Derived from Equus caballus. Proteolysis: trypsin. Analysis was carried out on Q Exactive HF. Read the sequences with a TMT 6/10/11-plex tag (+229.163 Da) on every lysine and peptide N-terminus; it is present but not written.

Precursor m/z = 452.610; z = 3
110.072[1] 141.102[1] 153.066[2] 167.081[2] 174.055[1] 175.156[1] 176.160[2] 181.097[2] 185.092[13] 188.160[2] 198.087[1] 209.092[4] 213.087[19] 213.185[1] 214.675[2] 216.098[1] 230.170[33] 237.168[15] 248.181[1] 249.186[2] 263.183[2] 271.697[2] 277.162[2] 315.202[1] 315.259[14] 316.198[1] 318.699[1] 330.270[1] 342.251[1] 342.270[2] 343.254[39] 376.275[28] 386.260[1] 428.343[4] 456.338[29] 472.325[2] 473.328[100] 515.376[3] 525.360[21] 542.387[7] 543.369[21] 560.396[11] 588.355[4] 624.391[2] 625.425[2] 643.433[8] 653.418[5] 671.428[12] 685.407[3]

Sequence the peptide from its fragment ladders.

Precursor m/z = 452.610, charge = 3+, neutral mass = 1354.808 Da.

The y-ion series, read from the C-terminus, with a start of 19.018 (water plus a proton):
y1 376.275: +357.257 = K(+229.16)
y2 473.328: +97.053 = P
y3 588.355: +115.027 = D
y4 685.407: +97.052 = P
Subtract the last y ion from the whole peptide (MH+): 670.41 = a gap, left open

From a start of one proton (1.007), the b ions read from the N-terminal end:
b1 343.254: +342.247 = L/I with the terminal +229.16
b2 456.338: +113.084 = L/I
b3 543.369: +87.031 = S
b4 671.428: +128.059 = Q

The peptide in the match is IISQPDPK, at 1354.823 Da by calculation. Caveat: nothing in these steps tells L from I.

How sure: 0.99
Ions assigned:
internal PD-CO	185.092
internal SQ-H2O	198.087
internal PD	213.087
internal SQ	216.098
cleaved tag	230.170
y2(2+)	237.168
a1	315.259
b1	343.254
y1	376.275
a2	428.343
b2	456.338
y2	473.328
a3	515.376
b3-H2O	525.360
b3	543.369
y3	588.355
a4	643.433
b4-H2O	653.418
b4	671.428
y4	685.407